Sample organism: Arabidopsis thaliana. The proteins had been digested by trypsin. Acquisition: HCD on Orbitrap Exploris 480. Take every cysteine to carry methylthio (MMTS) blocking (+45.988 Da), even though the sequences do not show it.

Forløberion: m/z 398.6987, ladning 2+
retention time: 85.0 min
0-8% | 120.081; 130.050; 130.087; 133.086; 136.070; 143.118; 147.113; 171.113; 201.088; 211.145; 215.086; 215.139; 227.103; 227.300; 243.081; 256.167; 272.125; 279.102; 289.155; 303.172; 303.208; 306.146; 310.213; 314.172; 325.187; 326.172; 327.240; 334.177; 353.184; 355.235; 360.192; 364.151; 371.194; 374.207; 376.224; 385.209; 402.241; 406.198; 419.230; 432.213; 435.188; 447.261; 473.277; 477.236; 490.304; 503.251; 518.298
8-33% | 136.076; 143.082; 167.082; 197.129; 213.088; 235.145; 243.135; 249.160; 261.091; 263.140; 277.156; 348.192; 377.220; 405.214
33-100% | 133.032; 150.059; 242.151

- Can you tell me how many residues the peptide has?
  7 amino acid residues.

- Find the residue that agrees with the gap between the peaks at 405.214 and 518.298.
  Taking the difference yields 113.084, in agreement with leucine or isoleucine (L/I), residue mass 113.084.

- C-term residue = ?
  Methionine (M).

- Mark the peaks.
  y1 +M	150.059
y2 +E	279.102
b2 +AA	143.082
b3 +V	242.151
b4 +Y	405.214
b5 +L	518.298
y2-H2O	261.091
a4	377.220
a5	490.304
internal AV-CO	143.118
internal AV	171.113
internal LE-CO	215.139
internal VY-CO	235.145
internal LE	243.135
internal YL-CO	249.160
internal VY	263.140
internal YL	277.156
internal AVY	334.177
internal VYL	376.224
internal YLE	406.198
internal AVYL	447.261
Y immonium	136.076

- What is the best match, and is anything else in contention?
    AAVYLEM (very likely, 90%)

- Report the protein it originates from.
  Hsp70-Hsp90 organizing protein 1 (HOP1, Q9LNB6), residues 285 to 291 (other genes whose proteins hold it: 6).

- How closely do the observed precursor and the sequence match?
  Referenced to the computed m/z of 398.6991, the error is -1.0 ppm.

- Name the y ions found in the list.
  y1 and y2.

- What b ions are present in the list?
  b2, b3, b4 and b5.